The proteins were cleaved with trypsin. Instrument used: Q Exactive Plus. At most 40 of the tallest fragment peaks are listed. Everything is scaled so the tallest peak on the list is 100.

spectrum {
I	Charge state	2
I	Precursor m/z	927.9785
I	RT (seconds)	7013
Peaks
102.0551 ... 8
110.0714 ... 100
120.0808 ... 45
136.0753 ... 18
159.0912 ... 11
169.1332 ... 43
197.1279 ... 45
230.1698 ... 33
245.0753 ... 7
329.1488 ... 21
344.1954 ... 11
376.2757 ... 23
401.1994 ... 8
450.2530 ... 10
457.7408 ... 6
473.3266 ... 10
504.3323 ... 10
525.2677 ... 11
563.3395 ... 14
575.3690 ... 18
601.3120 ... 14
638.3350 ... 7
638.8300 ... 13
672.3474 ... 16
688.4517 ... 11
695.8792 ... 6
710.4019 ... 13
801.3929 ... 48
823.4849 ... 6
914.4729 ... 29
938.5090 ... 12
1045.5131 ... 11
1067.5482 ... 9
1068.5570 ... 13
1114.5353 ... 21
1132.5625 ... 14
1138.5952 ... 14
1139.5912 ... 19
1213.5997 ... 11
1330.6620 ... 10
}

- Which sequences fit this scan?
  (tmt)-GNAEAELMSVVPVFY (secure, 99%)

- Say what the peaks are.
  329.1488: y2
525.2677: y4
601.3120: b4
672.3474: b5
801.3929: b6
914.4729: b7
1045.5131: b8
1114.5353: b9-H2O
1213.5997: b10-H2O
344.1954: int. PVF
102.0551: imm(E)
120.0808: imm(F)
136.0753: imm(Y)
230.1698: tag ion

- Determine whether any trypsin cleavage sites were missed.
  There are none.